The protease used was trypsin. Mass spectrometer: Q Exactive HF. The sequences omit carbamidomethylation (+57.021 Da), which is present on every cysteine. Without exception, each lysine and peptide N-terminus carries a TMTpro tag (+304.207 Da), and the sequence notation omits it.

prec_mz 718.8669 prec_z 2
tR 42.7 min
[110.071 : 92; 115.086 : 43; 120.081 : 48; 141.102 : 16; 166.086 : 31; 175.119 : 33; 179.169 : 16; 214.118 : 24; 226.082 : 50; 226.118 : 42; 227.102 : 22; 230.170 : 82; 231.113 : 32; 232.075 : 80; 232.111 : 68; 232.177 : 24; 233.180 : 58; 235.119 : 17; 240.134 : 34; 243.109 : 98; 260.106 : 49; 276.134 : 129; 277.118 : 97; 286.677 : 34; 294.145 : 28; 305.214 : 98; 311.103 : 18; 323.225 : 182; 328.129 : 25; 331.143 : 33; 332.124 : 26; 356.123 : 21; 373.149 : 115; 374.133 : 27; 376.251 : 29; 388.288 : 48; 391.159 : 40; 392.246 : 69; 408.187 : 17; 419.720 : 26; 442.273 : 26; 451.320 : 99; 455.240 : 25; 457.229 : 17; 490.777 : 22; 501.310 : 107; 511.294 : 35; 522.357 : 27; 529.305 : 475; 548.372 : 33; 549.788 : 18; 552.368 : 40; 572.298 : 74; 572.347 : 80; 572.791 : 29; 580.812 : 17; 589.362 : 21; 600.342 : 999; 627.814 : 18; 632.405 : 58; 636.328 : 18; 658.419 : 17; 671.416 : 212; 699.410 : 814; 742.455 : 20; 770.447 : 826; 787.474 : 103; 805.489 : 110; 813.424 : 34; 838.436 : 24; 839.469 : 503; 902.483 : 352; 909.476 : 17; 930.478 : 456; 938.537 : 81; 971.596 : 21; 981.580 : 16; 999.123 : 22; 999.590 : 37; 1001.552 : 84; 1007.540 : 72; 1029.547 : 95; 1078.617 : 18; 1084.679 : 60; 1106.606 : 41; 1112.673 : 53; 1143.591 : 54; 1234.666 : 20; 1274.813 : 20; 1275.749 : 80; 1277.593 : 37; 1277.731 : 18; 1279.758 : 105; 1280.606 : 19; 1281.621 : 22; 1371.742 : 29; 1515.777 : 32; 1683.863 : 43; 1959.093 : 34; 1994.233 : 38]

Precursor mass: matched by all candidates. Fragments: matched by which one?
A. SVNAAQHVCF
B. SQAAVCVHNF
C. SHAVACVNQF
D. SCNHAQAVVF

Answer C: SHAVACVNQF. Matched ions (b and y): 3 for A, 3 for B, 13 for C and 3 for D.

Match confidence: very high
Labelled peaks: 166.086 (y1), 294.145 (y2), 408.187 (y3), 392.246 (b1), 529.305 (b2), 600.342 (b3), 699.410 (b4), 770.447 (b5), 930.478 (b6), 1029.547 (b7), 1143.591 (b8), 572.298 (b8++), 636.328 (b9++), 276.134 (y2-H2O), 277.118 (y2-NH3), 391.159 (y3-NH3), 511.294 (b2-H2O), 627.814 (b9-NH3++), 501.310 (a2), 572.347 (a3), 671.416 (a4), 742.455 (a5), 902.483 (a6), 1001.552 (a7), 214.118 (int. VN), 232.075 (int. AC), 232.111 (int. CV-CO), 243.109 (int. NQ), 260.106 (int. CV), 331.143 (int. VAC), 110.071 (immonium H), 120.081 (immonium F), 305.214 (cleaved tag)